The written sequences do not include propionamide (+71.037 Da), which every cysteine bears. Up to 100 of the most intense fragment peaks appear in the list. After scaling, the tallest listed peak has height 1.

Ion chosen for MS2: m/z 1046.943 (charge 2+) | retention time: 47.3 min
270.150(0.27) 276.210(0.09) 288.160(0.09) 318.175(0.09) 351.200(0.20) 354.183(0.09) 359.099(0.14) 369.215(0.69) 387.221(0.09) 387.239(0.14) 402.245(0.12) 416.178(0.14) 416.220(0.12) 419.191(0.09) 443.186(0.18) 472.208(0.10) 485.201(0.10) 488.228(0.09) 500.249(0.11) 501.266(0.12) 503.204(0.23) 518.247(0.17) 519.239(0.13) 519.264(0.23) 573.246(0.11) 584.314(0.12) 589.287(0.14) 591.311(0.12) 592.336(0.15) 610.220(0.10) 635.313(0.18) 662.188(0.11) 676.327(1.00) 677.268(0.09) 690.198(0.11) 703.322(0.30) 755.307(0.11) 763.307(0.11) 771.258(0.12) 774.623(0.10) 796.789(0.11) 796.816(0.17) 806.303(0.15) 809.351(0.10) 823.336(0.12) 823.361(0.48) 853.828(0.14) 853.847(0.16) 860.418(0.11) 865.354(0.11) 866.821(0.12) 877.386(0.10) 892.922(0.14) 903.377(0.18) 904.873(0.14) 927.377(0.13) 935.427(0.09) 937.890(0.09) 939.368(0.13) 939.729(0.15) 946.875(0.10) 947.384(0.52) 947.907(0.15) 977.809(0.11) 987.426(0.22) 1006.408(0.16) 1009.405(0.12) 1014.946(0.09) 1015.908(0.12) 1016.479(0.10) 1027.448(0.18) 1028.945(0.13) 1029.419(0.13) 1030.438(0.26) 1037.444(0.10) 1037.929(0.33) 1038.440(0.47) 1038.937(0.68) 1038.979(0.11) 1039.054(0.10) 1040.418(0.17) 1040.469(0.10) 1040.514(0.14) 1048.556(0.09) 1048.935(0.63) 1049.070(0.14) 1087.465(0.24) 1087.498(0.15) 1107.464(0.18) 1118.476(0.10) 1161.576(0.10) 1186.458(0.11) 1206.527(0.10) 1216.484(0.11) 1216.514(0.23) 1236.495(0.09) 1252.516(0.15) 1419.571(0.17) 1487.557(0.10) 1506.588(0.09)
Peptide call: SISVNSDCETYM(+15.99)SADDLR - 99%
Modifications: oxidation on M12 | Calculated monoisotopic mass: 2091.8725 Da | Species: Homo sapiens | Order taken from the database: S1-I2, S6-D7, D15-R18
Ions assigned: 288.160 = b3; 369.215 = b4-H2O; 387.221 = b4; 416.178 = int(VNSD); 500.249 = y4-H2O; 501.266 = b5; 518.247 = y4; 589.287 = y5; 676.327 = y6; 703.322 = b7; 796.816 = y13++; 823.361 = y7; 853.828 = y14++; 877.386 = b8; 903.377 = y15++; 937.890 = y16-H2O++; 946.875 = y16++; 1006.408 = b9; 1014.946 = precursor-CH4SO++; 1037.929 = precursor-H2O++; 1038.440 = precursor-NH3++; 1038.937 = precursor-NH3++ 13C; 1087.465 = y9; 1107.464 = b10; 1216.514 = y10; 1252.516 = b11-H2O; 1487.557 = b13-NH3

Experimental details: The sample under study is from Homo sapiens. Conditions of this sample: material: cerebral cortex; clinical group: chronic traumatic encephalopathy; extract: sarkosyl-insoluble fraction. enzyme=trypsin. The experiment used timsTOF Pro as its mass spectrometer.